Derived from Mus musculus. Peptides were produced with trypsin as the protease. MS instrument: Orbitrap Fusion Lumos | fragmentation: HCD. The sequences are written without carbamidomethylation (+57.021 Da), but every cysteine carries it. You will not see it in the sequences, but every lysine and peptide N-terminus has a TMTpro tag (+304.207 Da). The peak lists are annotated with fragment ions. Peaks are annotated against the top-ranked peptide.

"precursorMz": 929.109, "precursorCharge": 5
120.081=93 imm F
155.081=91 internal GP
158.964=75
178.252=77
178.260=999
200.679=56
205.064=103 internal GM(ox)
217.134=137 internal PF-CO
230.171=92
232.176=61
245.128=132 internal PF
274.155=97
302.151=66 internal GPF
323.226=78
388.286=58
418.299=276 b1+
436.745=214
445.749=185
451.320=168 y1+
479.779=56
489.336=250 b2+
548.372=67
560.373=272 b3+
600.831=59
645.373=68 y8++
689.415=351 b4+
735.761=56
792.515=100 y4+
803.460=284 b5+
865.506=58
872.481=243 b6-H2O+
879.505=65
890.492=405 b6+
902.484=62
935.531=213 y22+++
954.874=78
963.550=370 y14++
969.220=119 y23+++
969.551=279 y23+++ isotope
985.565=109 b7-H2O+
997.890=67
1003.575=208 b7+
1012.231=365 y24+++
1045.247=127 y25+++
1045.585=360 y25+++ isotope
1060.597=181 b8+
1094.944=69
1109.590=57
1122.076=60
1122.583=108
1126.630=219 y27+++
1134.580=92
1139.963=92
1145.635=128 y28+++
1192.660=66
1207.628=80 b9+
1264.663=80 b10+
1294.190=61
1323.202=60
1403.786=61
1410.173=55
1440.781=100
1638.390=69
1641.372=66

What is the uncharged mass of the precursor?
A neutral mass of 4640.509 Da follows from (m/z − 1.00728) × 5.

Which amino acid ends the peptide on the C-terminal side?
Lysine, written K.

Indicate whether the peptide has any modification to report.
Yes, specifically oxidation on M9.

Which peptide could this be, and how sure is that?
#1 IAAENSIGM(ox)GPFVETPNALVIRDPITVPERPEDLEVK, very strong

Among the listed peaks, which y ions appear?
y1, y4, y8, y14, y22, y23, y24, y25, y27 and y28.

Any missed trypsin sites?
1 skipped, after R22.

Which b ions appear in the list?
b1, b2, b3, b4, b5, b6, b7, b8, b9 and b10.